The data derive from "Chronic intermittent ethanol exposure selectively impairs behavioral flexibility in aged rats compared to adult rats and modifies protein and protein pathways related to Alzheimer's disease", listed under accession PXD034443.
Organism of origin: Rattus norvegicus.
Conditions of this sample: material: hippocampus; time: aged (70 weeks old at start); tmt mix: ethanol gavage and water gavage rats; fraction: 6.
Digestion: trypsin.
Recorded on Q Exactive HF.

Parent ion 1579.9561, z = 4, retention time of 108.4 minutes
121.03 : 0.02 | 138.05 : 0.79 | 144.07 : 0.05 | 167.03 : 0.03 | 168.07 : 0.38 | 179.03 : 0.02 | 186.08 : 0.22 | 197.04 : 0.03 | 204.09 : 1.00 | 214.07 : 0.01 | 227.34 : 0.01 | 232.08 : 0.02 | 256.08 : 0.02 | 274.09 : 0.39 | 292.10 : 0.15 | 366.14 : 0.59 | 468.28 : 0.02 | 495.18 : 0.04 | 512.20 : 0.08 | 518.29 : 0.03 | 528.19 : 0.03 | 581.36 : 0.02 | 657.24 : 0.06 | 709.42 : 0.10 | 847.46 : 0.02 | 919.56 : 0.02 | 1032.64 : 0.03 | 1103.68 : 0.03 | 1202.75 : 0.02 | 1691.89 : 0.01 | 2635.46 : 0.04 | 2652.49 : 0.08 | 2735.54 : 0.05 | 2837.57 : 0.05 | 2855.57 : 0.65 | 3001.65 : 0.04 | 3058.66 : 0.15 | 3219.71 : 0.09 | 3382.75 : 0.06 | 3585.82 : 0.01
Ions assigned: 138.05 (HexNAc fragment oxonium) | 144.07 (HexNAc fragment oxonium) | 168.07 (HexNAc-2H2O oxonium) | 186.08 (HexNAc-H2O oxonium) | 204.09 (HexNAc oxonium) | 274.09 (NeuAc-H2O oxonium) | 292.10 (NeuAc oxonium) | 366.14 (HexHexNAc oxonium) | 468.28 (b1) | 512.20 (HexHexNAcFuc oxonium) | 518.29 (y4) | 528.19 (Hex2HexNAc oxonium) | 581.36 (b2) | 657.24 (HexHexNAcNeuAc oxonium) | 709.42 (b3) | 847.46 (y7) | 919.56 (b5) | 1032.64 (b6) | 1103.68 (b7) | 1202.75 (b8) | 1691.89 (Y4 2+) | 2652.49 (Y0) | 2855.57 (Y1) | 3001.65 (Y1+Fuc) | 3058.66 (Y2) | 3382.75 (Y4)
Candidate sequences:
  [TMTpro]-YLQPLLAVQFTN[Glycan:HexNAc6Hex7Fuc1NeuAc4]LTLDTEIR at M+1 - 0.90
PTMs: a TMTpro tag on the N-terminus and an N-glycan of composition HexNAc6Hex7Fuc1NeuAc4 on N12
Calculated mass: 6314.7715 Da
Explained intensity: 92%
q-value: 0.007
Protein match: Sodium/potassium-transporting ATPase subunit beta-1 (Atp1b1, P07340)
Protein positions: 255-274
Order not shown by the fragments: P4-L5, Q9-L13, T14-D16, T17-R20